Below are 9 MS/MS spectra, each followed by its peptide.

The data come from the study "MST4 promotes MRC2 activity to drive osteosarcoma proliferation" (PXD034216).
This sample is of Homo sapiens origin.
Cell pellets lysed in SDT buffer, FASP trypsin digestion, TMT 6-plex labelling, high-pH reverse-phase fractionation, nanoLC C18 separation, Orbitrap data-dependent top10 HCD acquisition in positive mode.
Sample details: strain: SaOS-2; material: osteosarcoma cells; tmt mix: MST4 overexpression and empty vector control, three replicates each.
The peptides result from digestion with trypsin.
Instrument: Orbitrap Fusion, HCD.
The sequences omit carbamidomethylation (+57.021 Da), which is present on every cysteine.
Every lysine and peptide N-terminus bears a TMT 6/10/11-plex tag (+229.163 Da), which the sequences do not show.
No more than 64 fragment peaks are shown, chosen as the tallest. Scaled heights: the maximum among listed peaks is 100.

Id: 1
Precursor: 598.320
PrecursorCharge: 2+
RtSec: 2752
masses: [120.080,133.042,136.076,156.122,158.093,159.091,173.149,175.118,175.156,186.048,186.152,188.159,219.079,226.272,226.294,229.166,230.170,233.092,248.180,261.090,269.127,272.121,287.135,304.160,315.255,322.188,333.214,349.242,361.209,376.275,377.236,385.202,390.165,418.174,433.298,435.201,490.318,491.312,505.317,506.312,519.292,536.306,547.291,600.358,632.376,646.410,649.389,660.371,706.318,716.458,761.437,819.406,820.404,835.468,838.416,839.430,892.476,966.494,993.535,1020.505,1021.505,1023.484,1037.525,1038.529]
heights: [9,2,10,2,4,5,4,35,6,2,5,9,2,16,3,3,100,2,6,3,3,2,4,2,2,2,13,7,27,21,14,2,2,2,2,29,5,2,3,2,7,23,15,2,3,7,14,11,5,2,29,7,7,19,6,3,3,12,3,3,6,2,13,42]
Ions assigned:
* 120.080 = immonium F
* 158.093 = y1-NH3+
* 175.118 = y1+
* 230.170 = cleaved tag
* 272.121 = GVD internal
* 287.135 = y2-NH3+
* 304.160 = y2+
* 349.242 = a1+
* 377.236 = b1+
* 418.174 = y3-NH3+
* 435.201 = y3+
* 490.318 = b2+
* 646.410 = b4+
* 706.318 = y6+
* 761.437 = b5+
* 819.406 = y7+
* 820.404 = y7+ isotope
* 892.476 = b6+
Plausible peptides:
* FLGVDMER - 0.99
Backbone bonds with an ion: 6 of 7 | From protein: Ras GTPase-activating-like protein IQGAP3 (IQGAP3, Q86VI3) | Location: 1581-1588 | Species: Homo sapiens

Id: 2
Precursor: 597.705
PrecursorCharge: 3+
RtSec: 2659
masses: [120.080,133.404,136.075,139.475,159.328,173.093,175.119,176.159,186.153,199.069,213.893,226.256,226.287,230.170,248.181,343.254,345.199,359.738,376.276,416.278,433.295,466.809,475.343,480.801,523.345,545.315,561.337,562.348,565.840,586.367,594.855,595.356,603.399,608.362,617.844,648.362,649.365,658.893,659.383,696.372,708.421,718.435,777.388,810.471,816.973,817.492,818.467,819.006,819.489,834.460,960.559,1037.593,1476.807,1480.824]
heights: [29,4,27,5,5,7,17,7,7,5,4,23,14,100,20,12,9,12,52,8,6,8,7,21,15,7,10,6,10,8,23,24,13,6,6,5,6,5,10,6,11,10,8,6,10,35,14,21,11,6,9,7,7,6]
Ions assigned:
* 230.170 = cleaved tag
* 359.738 = b2++
* 376.276 = y1+
* 416.278 = b3++
* 475.343 = y2+
* 480.801 = b4++
* 586.367 = y3-NH3+
* 594.855 = b6++
* 595.356 = b6++ isotope
* 603.399 = y3+
* 658.893 = b7++
* 708.421 = b8++
* 718.435 = y4+
* 960.559 = y6+
Plausible peptides:
* MKIELDQVK - 0.99
Backbone bonds with an ion: 7 of 8 | From protein: Coiled-coil domain-containing protein 90B, mitochondrial (CCDC90B, Q9GZT6) | Location: 144-152 | Species: Homo sapiens

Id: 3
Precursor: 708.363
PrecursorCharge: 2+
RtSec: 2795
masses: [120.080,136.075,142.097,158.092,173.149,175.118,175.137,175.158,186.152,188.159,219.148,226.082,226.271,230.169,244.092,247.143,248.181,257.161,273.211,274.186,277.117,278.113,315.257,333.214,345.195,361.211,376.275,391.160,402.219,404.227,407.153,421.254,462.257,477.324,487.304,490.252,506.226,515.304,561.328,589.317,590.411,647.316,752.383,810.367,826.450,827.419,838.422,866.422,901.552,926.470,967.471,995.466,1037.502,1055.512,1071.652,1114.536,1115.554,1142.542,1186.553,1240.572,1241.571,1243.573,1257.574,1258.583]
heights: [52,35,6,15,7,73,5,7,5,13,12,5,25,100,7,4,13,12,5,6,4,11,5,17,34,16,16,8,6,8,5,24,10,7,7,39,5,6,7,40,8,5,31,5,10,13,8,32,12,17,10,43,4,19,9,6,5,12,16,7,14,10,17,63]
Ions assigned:
* 120.080 = immonium F
* 136.075 = immonium Y
* 158.092 = y1-NH3+
* 175.118 = y1+
* 219.148 = FV-CO internal
* 226.082 = NE-H2O internal
* 230.169 = cleaved tag
* 244.092 = NE internal
* 247.143 = FV internal
* 257.161 = y2-NH3+
* 274.186 = y2+
* 277.117 = EF internal
* 278.113 = YN internal
* 333.214 = a1+
* 361.211 = b1+
* 391.160 = NEF internal
* 404.227 = y3-NH3+
* 407.153 = YNE internal
* 421.254 = y3+
* 462.257 = a2+
* 490.252 = b2+
* 506.226 = EVYN internal
* 561.328 = a3+
* 589.317 = b3+
* 647.316 = y5-NH3+
* 752.383 = b4+
* 810.367 = y6-NH3+
* 866.422 = b5+
* 926.470 = y7+
* 967.471 = a6+
* 995.466 = b6+
* 1037.502 = y8-H2O+
* 1055.512 = y8+
* 1114.536 = a7+
* 1142.542 = b7+
Plausible peptides:
* MEVYNEFVR - 0.99
Backbone bonds with an ion: 8 of 8 | From protein: Probable ATP-dependent RNA helicase DDX10 (DDX10, Q13206) | Location: 355-363 | Species: Homo sapiens

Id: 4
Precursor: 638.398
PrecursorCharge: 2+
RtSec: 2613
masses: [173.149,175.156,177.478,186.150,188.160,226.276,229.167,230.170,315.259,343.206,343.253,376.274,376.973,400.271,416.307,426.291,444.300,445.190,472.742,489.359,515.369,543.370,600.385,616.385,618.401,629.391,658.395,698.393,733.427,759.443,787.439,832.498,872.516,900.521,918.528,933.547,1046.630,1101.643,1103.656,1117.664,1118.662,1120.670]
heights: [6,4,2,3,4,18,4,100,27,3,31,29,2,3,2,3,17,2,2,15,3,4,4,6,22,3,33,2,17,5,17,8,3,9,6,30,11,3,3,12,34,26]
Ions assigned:
* 230.170 = cleaved tag
* 315.259 = a1+
* 343.253 = b1+
* 376.274 = y1+
* 416.307 = a2+
* 426.291 = b2-H2O+
* 444.300 = b2+
* 445.190 = TVDE internal
* 489.359 = y2+
* 515.369 = a3+
* 543.370 = b3+
* 600.385 = y3-H2O+
* 618.401 = y3+
* 629.391 = prec-H2O++
* 658.395 = b4+
* 733.427 = y4+
* 759.443 = a5+
* 787.439 = b5+
* 832.498 = y5+
* 900.521 = b6+
* 933.547 = y6+
Plausible peptides:
* ITVDELK - 0.98
Backbone bonds with an ion: 6 of 6

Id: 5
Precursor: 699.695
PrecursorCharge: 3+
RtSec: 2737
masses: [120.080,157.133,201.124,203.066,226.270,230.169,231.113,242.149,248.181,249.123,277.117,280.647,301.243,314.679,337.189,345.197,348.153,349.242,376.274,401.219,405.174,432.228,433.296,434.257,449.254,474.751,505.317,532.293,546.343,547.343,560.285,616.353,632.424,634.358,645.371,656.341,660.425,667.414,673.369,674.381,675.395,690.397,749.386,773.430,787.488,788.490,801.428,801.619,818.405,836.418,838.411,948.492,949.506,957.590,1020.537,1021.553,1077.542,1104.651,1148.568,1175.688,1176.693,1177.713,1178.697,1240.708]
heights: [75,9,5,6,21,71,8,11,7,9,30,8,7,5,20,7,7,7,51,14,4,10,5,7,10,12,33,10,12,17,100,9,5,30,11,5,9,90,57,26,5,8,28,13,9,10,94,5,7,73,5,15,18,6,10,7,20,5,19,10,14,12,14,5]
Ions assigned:
* 120.080 = immonium F
* 201.124 = IS internal
* 203.066 = SD internal
* 230.169 = cleaved tag
* 242.149 = QL internal
* 249.123 = FE-CO internal
* 277.117 = FE internal
* 345.197 = b1+
* 348.153 = FEA internal
* 376.274 = y1+
* 405.174 = QFE internal
* 432.228 = b2+
* 505.317 = y2+
* 532.293 = a3+
* 560.285 = b3+
* 616.353 = y3-H2O+
* 634.358 = y3+
* 645.371 = a4+
* 656.341 = b4-NH3+
* 673.369 = b4+
* 749.386 = y4+
* 773.430 = a5+
* 801.428 = b5+
* 818.405 = y5-H2O+
* 836.418 = y5+
* 948.492 = b6+
* 949.506 = y6+
* 1020.537 = y7+
* 1077.542 = b7+
* 1148.568 = b8+
Plausible peptides:
* DSQLQFEAISDEEK - 0.99
Backbone bonds with an ion: 13 of 13 | From protein: DNA primase large subunit (PRIM2, P49643) | Location: 146-159 | Species: Homo sapiens

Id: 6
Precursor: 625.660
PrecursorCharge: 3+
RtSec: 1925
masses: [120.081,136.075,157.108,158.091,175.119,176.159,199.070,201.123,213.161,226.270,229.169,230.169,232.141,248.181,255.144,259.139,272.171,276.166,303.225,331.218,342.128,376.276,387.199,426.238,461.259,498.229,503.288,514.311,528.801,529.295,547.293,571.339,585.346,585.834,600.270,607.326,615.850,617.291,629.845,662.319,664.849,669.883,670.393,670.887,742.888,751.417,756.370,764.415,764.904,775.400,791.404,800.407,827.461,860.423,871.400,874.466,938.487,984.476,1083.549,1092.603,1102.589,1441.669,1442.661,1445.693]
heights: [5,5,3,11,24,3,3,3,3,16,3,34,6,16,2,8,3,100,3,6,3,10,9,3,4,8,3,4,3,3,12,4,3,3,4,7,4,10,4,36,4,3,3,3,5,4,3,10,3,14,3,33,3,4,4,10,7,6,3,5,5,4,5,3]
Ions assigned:
* 157.108 = y1-H2O+
* 158.091 = y1-NH3+
* 175.119 = y1+
* 213.161 = IV internal
* 230.169 = cleaved tag
* 259.139 = y2-NH3+
* 276.166 = y2+
* 303.225 = a1+
* 331.218 = b1+
* 342.128 = PED internal
* 387.199 = y6++
* 498.229 = DRPE internal
* 547.293 = b3+
* 600.270 = y5-NH3+
* 607.326 = y10++
* 617.291 = y5+
* 629.845 = b9++
* 662.319 = b4+
* 664.849 = y11++
* 742.888 = b11++
* 756.370 = y6-NH3+
* 775.400 = b5+
* 791.404 = b12-H2O++
* 800.407 = b12++
* 871.400 = y7-NH3+
* 874.466 = b6+
* 984.476 = y8-NH3+
* 1083.549 = y9-NH3+
* 1102.589 = b8+
Plausible peptides:
* TTDDIVLDRPEDTR - 0.99
Backbone bonds with an ion: 10 of 13 | From protein: KICSTOR complex protein SZT2 (SZT2, Q5T011) | Location: 2461-2474 | Species: Homo sapiens

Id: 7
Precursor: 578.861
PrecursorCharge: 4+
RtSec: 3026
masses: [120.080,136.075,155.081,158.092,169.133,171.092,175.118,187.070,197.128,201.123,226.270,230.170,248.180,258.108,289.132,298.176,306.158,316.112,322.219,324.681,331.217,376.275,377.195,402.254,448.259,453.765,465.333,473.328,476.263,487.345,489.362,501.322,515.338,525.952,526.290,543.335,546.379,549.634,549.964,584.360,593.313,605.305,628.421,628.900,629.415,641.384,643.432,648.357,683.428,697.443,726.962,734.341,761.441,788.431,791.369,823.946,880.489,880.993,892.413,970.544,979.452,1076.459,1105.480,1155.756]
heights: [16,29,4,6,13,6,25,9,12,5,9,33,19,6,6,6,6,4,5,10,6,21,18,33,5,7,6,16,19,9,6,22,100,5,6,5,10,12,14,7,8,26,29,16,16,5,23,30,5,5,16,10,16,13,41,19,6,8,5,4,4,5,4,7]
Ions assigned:
* 230.170 = cleaved tag
* 376.275 = y1+
* 465.333 = y4++
* 473.328 = y2+
* 501.322 = b3+
* 584.360 = b4-CH4SO+
* 628.900 = y7++
* 648.357 = b4+
* 697.443 = b5-CH4SO+
* 726.962 = y9++
* 761.441 = b5+
* 1155.756 = y6+
Plausible peptides:
* LSAM(ox)LVPVTPEVKPK - 0.99
Backbone bonds with an ion: 9 of 14 | From protein: High mobility group nucleosome-binding domain-containing protein 5 (HMGN5, P82970) | Location: 23-37 | Species: Homo sapiens

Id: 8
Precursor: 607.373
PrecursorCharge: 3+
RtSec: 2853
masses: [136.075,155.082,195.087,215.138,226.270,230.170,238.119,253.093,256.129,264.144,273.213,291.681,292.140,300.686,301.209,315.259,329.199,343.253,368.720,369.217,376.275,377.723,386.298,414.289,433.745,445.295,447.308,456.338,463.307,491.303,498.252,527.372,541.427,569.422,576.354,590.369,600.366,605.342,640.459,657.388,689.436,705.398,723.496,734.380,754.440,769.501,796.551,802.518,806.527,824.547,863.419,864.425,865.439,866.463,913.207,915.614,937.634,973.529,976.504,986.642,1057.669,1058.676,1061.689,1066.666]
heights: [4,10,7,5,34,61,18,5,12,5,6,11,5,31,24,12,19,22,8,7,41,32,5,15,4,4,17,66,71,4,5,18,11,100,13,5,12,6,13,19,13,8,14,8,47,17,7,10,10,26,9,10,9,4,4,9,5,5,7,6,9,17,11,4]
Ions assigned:
* 155.082 = PG internal
* 195.087 = GH internal
* 215.138 = TL internal
* 230.170 = cleaved tag
* 238.119 = PGT-H2O internal
* 256.129 = PGT internal
* 291.681 = y3-H2O++
* 292.140 = PGH internal
* 300.686 = y3++
* 315.259 = a1+
* 329.199 = y4++
* 343.253 = b1+
* 368.720 = y5-H2O++
* 376.275 = y1+
* 377.723 = y5++
* 445.295 = y2-H2O+
* 456.338 = b2+
* 463.307 = y2+
* 498.252 = PGTLE internal
* 541.427 = a3+
* 569.422 = b3+
* 600.366 = y3+
* 657.388 = y4+
* 723.496 = b5+
* 754.440 = y5+
* 796.551 = a6+
* 806.527 = b6-H2O+
* 824.547 = b6+
* 866.463 = y6-NH3+
* 937.634 = b7+
* 1066.666 = b8+
Plausible peptides:
* ILIPGTLEPGHSK - 0.99
Backbone bonds with an ion: 11 of 12 | From protein: Myeloid cell surface antigen CD33 (CD33, P20138) | Location: 147-159 | Species: Homo sapiens

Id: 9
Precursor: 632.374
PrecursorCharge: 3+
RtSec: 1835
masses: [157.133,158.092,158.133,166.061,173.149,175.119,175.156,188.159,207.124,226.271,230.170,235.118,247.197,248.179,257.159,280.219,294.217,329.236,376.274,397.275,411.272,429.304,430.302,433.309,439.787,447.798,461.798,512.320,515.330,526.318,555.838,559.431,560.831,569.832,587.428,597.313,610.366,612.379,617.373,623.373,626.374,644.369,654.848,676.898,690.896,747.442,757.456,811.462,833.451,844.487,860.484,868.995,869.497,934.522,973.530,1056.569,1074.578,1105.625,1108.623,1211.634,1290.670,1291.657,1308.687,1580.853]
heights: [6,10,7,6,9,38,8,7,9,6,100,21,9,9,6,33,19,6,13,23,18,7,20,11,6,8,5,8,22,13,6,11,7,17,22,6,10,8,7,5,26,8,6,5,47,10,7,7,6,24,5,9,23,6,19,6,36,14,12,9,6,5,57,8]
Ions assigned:
* 158.092 = y1-NH3+
* 175.119 = y1+
* 207.124 = PH-CO internal
* 230.170 = cleaved tag
* 235.118 = PH internal
* 257.159 = y2-NH3+
* 294.217 = b1++
* 411.272 = b3++
* 461.798 = b4++
* 515.330 = y4+
* 526.318 = b5++
* 559.431 = a1+
* 560.831 = b6-H2O++
* 569.832 = b6++
* 587.428 = b1+
* 597.313 = y10-H2O++
* 617.373 = b7-H2O++
* 626.374 = b7++
* 644.369 = y5+
* 654.848 = y11++
* 690.896 = b8++
* 747.442 = b9++
* 757.456 = y6+
* 811.462 = b10++
* 844.487 = y7+
* 973.530 = y8+
* 1056.569 = y9-H2O+
* 1074.578 = y9+
* 1211.634 = y10+
* 1290.670 = y11-H2O+
* 1291.657 = y11-NH3+
* 1308.687 = y11+
Plausible peptides:
* KPHTESLELQVR - 0.99
Backbone bonds with an ion: 11 of 11 | From protein: Extended synaptotagmin-1 (ESYT1, Q9BSJ8) | Location: 855-866 | Species: Homo sapiens